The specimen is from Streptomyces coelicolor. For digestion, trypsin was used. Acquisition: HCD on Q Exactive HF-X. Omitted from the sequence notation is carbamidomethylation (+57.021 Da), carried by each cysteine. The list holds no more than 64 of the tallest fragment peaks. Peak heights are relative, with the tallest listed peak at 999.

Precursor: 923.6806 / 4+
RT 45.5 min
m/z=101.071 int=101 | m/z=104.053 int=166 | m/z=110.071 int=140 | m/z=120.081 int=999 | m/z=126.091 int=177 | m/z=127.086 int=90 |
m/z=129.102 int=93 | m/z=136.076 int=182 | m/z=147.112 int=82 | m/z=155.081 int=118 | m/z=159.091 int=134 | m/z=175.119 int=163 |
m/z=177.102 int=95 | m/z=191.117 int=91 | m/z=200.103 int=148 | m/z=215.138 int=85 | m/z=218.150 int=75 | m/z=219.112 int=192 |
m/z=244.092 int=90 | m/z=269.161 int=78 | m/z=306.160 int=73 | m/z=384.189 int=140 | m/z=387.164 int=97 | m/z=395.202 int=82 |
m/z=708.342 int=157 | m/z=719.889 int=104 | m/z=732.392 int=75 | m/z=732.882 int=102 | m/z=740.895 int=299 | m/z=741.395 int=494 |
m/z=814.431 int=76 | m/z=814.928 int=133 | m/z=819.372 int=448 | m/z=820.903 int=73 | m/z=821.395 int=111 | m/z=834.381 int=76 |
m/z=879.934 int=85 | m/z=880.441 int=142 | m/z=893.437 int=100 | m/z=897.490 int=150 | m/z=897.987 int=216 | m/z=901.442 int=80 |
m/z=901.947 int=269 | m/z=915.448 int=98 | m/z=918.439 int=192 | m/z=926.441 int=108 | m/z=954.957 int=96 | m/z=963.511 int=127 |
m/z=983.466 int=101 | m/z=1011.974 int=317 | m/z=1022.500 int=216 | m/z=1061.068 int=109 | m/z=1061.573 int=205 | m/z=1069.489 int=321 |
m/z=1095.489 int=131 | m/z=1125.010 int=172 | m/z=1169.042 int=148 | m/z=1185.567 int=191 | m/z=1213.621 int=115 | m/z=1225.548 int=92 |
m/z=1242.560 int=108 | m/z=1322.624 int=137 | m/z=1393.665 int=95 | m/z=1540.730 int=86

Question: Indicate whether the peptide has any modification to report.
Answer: Yes - acetylation on K6.

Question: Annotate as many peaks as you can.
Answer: 175.119: y1+ +R | 395.202: y3+ +GY | 708.342: y6+ +NAQ | 1022.500: y9+ +SNI | 1185.567: y10+ +Y | 1322.624: y11+ +H | 1393.665: y12+ +A | 1540.730: y13+ +F | 926.441: y16++ +PDV | 954.957: y17++ +G | 983.466: y18++ +G | 1011.974: y19++ +G | 1069.489: y20++ +D | 1169.042: y22++ +AQ | 834.381: b6+ | 1095.489: b9+ +GFG | 1242.560: b10+ +F | 918.439: y8-NH3+ | 1125.010: y21-NH3++ | 306.160: a2+ | 127.086: internal GP-CO | 155.081: internal GP | 191.117: internal FA-CO | 200.103: internal AQ | 219.112: internal FA | 244.092: internal QD | 101.071: imm. Q | 110.071: imm. H | 120.081: imm. F | 126.091: imm. K(ac)-NH3 | 136.076: imm. Y | 159.091: imm. W

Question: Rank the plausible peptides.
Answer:
1) WFNSEK[Acetyl]GFGFIAQDGGGPDVFAHYSNINAQGYR (0.98)

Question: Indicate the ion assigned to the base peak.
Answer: What appears at m/z 120.081 is imm. F, namely the immonium ion of phenylalanine.

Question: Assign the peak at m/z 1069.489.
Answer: m/z 1069.489, ion y20++, the last 20 residues (DGGGPDVFAHYSNINAQGYR), charge 2+.

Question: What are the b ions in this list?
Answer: b6, b9 and b10.

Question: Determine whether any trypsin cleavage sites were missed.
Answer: There are none.